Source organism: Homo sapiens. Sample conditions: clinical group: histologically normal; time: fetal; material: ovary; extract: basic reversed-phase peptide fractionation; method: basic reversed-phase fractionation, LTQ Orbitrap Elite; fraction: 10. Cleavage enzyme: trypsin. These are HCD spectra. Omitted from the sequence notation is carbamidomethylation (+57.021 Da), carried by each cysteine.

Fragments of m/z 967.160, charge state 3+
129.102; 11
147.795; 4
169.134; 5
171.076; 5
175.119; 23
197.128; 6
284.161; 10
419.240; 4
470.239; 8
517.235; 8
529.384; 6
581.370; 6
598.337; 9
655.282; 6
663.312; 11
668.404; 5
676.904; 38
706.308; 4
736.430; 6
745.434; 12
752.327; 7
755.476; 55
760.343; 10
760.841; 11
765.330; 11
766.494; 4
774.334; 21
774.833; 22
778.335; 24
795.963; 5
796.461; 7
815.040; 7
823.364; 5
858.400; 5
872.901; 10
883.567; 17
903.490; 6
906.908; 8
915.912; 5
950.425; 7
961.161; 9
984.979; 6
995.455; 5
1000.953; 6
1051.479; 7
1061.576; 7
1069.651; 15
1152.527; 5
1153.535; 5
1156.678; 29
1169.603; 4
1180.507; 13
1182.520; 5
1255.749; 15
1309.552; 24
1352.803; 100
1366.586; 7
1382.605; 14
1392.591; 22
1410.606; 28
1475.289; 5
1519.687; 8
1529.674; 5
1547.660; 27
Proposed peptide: VYREDDTATEETHPVSWKPEIIKR [0.99]
Formula: C128H199N35O42
Calculated mass: 2898.4512 Da
Bond coverage: 16 of 23
Protein: Pleiotropic regulator 1 (PLRG1, O43660)
Position in protein: 488-511
Organism: Homo sapiens
Residues whose order the peaks leave open: V1-R3, E4-D5, T7-A8, P19-E20, I21-K23
Fragment annotation:
129.102; 11 unknown
147.795; 4 unknown
169.134; 5 int. PV-28
171.076; 5 unknown
175.119; 23 y(1)
197.128; 6 int. PV
284.161; 10 int. PVS
419.240; 4 b(3)
470.239; 8 int. PVSW
517.235; 8 b(9)-18(2+)
529.384; 6 y(4)
581.370; 6 unknown
598.337; 9 int. PVSWK
655.282; 6 b(11)(2+)
663.312; 11 b(5)
668.404; 5 unknown
676.904; 38 y(11)(2+)
706.308; 4 unknown
736.430; 6 y(12)-18(2+)
745.434; 12 y(12)(2+)
752.327; 7 unknown
755.476; 55 y(6)
760.343; 10 unknown
760.841; 11 unknown
765.330; 11 b(13)-18(2+)
766.494; 4 unknown
774.334; 21 b(13)(2+)
774.833; 22 b(13)(2+) 13C
778.335; 24 b(6)
795.963; 5 y(13)(2+)
796.461; 7 y(13)(2+) 13C
815.040; 7 unknown
823.364; 5 unknown
858.400; 5 unknown
872.901; 10 unknown
883.567; 17 y(7)
903.490; 6 unknown
906.908; 8 b(16)-18(2+)
915.912; 5 b(16)(2+)
950.425; 7 b(8)
961.161; 9 precursor-18(3+)
984.979; 6 unknown
995.455; 5 unknown
1000.953; 6 unknown
1051.479; 7 b(9)
1061.576; 7 y(18)(2+)
1069.651; 15 y(8)
1152.527; 5 unknown
1153.535; 5 unknown
1156.678; 29 y(9)
1169.603; 4 unknown
1180.507; 13 b(10)
1182.520; 5 unknown
1255.749; 15 y(10)
1309.552; 24 b(11)
1352.803; 100 y(11)
1366.586; 7 unknown
1382.605; 14 a(12)
1392.591; 22 b(12)-18
1410.606; 28 b(12)
1475.289; 5 unknown
1519.687; 8 unknown
1529.674; 5 unknown
1547.660; 27 b(13)